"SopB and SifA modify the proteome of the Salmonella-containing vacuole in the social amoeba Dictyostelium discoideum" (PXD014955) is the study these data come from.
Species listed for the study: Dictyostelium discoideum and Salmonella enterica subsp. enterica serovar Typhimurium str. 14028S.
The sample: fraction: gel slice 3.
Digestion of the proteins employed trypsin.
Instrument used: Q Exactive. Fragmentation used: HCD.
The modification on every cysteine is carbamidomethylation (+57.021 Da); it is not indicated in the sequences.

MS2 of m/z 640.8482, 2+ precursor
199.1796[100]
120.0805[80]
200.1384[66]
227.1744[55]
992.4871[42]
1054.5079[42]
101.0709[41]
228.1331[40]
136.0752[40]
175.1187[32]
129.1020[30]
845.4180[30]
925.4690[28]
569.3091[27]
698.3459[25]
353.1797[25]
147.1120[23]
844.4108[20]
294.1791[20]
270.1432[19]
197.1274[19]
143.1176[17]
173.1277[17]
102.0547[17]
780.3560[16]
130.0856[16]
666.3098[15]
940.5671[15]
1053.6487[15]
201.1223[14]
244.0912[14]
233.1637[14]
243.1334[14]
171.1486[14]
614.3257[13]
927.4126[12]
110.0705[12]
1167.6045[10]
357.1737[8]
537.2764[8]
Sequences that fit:
* ILENIEFQFK: 0.99
Mods: none
Theoretical neutral mass: 1279.6812 Da
Precursor mass error: +0.5 ppm
Share of listed intensity explained: 62%
Backbone bonds with an ion: 7 of 9
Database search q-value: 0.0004
From protein: DOCK family protein (zizB, Q54CA8)
Residues the ladder does not order: N4-I5, F7-Q8
Peak assignments:
m/z 101.0709: Imm-Q
m/z 102.0547: Imm-E
m/z 120.0805: Imm-F
m/z 129.1020: y1-H2O
m/z 130.0856: y1-NH3
m/z 147.1120: y1
m/z 199.1796: a2
m/z 200.1384: internal NI-CO
m/z 227.1744: b2
m/z 228.1331: internal NI
m/z 243.1334: internal LE
m/z 244.0912: internal EN
m/z 294.1791: y2
m/z 357.1737: internal LEN
m/z 569.3091: y4
m/z 698.3459: y5
m/z 925.4690: y7
m/z 1054.5079: y8
m/z 1167.6045: y9